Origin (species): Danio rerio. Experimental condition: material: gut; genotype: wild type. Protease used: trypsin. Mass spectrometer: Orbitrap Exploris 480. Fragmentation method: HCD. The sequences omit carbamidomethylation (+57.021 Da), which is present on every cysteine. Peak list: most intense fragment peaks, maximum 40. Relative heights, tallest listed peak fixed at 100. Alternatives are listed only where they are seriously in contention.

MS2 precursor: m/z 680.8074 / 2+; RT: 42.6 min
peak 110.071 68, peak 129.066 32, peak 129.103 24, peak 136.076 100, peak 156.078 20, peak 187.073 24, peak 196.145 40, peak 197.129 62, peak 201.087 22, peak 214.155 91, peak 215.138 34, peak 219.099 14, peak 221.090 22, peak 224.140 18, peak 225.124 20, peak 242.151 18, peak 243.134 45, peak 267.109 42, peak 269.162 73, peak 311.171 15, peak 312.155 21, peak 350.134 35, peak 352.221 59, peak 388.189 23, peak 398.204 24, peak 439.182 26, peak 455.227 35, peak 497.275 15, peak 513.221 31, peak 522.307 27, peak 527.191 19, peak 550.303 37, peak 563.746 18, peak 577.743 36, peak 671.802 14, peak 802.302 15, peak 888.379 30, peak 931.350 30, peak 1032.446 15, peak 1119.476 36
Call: QISSTEMEHEVA (85%)
Modifications: none
Elemental formula: C55H89N15O23S
Precursor error: +1.9 ppm
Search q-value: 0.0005
Protein match: DNA damage-binding protein 1 isoform X1 (ddb1, A0AC58HT31)
Neutral mass: 1359.600 Da
Stretches of unproven order: Q1-I2, S4-E8, H9-A12
Fragment matches:
peak 110.071 68 imm. H, peak 129.066 32 ?, peak 129.103 24 ?, peak 136.076 100 ?, peak 156.078 20 ?, peak 187.073 24 ?, peak 196.145 40 ?, peak 197.129 62 ?, peak 201.087 22 ?, peak 214.155 91 a2+, peak 215.138 34 ?, peak 219.099 14 ?, peak 221.090 22 ?, peak 224.140 18 b2-H2O+, peak 225.124 20 b2-NH3+, peak 242.151 18 b2+, peak 243.134 45 ?, peak 267.109 42 ?, peak 269.162 73 ?, peak 311.171 15 b3-H2O+, peak 312.155 21 b3-NH3+, peak 350.134 35 ?, peak 352.221 59 ?, peak 388.189 23 ?, peak 398.204 24 b4-H2O+, peak 439.182 26 ?, peak 455.227 35 y4+, peak 497.275 15 ?, peak 513.221 31 b9-H2O++, peak 522.307 27 ?, peak 527.191 19 int(EMEH), peak 550.303 37 ?, peak 563.746 18 ?, peak 577.743 36 b10-H2O++, peak 671.802 14 precursor-H2O++, peak 802.302 15 ?, peak 888.379 30 b8-H2O+, peak 931.350 30 ?, peak 1032.446 15 y9+, peak 1119.476 36 y10+